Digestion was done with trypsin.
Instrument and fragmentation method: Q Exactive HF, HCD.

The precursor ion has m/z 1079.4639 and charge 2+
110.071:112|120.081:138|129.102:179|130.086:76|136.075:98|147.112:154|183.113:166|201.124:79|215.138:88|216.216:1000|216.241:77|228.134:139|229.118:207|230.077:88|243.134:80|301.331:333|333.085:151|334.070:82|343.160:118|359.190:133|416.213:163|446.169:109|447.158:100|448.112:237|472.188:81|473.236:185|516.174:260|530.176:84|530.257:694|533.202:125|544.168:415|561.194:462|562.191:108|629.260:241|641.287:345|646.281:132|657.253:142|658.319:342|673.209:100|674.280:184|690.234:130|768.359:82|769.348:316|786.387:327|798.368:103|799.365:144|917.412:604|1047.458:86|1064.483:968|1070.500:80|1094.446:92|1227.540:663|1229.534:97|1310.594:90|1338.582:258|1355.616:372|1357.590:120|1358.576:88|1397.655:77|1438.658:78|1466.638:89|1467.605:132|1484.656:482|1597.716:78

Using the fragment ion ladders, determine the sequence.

Given a precursor m/z of 1079.4639 and a charge of 2+, the neutral mass equals 2156.913 Da.

In the y series, reading runs from the C-terminus and begins at water plus a proton (19.018):
y1 147.112: +128.094 = K
y3 359.190: +212.078 = a gap (could be D + P, in either order)
y4 416.213: +57.023 = G
y5 473.236: +57.023 = G
y6 530.257: +57.021 = G
y7 658.319: +128.062 = Q
y8 786.387: +128.068 = Q
y9 917.412: +131.025 = M
y10 1064.483: +147.071 = F
y11 1227.540: +163.057 = Y
y12 1355.616: +128.076 = Q
y13 1484.656: +129.040 = E
Spacing between the final y ion and MH+: 673.26 = an unassigned stretch

Series: b; read from: N-terminus; start: a proton (1.007):
b2 229.118: +228.111 = a gap (could be D + L/I, or E + V, or M + P, in either order)
b4 447.158: +218.040 = a gap (could be C + D, in either order)
b5 561.194: +114.036 = N
b6 674.280: +113.086 = L/I
b ion 1094.446: +420.166 = an unassigned stretch

The steps fix {228.111}{218.040}NLEQYFMQQGGG{212.078}K, where a mass stands for residues that they leave open. L stands for leucine or isoleucine, which have the same mass.

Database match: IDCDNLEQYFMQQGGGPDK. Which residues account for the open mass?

ID weighs 228.111, for the gap of 228.111.
CD weighs 218.036, for the gap of 218.040.
PD weighs 212.080, for the gap of 212.078.
Its calculated mass is 2156.914 Da, and the precursor gives 2156.913.

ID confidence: 0.99
Peak labels:
120.081: immonium F
129.102: y1-H2O
130.086: y1-NH3
136.075: immonium Y
147.112: y1
201.124: a2
215.138: internal LE-CO
228.134: internal NL
229.118: b2
230.077: internal DN
243.134: internal LE
333.085: internal CDN
334.070: internal DCD
343.160: internal DNL
359.190: y3
416.213: y4
446.169: internal CDNL
447.158: b4
448.112: internal DCDN
473.236: y5
530.257: y6
533.202: a5
544.168: b5-NH3
561.194: b5
641.287: y7-NH3
646.281: a6
657.253: b6-NH3
658.319: y7
674.280: b6
768.359: y8-H2O
769.348: y8-NH3
786.387: y8
799.365: y14(2+)
917.412: y9
1047.458: y10-NH3
1064.483: y10
1094.446: b9
1227.540: y11
1338.582: y12-NH3
1355.616: y12
1466.638: y13-H2O
1467.605: y13-NH3
1484.656: y13
1597.716: y14